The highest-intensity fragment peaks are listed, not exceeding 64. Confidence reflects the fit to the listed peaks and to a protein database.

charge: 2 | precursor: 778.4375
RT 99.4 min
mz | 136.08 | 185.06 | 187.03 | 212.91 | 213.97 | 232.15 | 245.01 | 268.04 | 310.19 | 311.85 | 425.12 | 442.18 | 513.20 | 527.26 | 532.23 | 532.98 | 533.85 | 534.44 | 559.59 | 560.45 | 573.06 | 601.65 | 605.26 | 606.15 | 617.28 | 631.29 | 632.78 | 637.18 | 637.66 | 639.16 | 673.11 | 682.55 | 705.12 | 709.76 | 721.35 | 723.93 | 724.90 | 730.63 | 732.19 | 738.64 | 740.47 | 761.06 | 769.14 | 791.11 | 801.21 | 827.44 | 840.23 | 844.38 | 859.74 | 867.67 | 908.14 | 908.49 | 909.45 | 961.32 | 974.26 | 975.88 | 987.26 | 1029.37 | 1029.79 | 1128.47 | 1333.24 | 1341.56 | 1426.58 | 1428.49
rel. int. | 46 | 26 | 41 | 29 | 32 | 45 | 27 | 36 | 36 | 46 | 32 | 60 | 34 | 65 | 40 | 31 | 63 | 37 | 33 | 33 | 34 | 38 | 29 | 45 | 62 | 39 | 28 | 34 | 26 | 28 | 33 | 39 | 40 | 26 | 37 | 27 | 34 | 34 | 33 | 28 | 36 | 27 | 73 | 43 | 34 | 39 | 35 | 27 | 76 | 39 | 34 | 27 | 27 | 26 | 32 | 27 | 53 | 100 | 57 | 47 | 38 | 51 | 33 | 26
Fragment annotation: y6 560.45; y7 617.28; y8 732.19; y11 1029.37; y12 1128.47; y14 1341.56; b5 527.26; a2 187.03; prec-18^2 769.14
Best hit: TIVNVIAIDGPTASGK
Certainty: 0.90
Modified residues: none | Elemental formula: C68H118N18O23 | Monoisotopic mass: 1554.8617 Da | Precursor error: -0.8 ppm | Explained intensity: 20% | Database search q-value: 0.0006 | Protein's organism: Cupriavidus necator | Measured neutral mass: 1554.860 Da

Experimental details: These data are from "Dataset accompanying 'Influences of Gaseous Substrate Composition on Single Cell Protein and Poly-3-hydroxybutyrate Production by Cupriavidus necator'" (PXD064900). The sample derives from Cupriavidus necator H16. Sample conditions: strain: H16 (ATCC 17699); material: cell pellet; medium: defined minimal medium DSM 55 modified. Digestion enzyme: trypsin. Acquisition instrument: Orbitrap Fusion Lumos. Expect fragment mass errors of up to 0.5 m/z.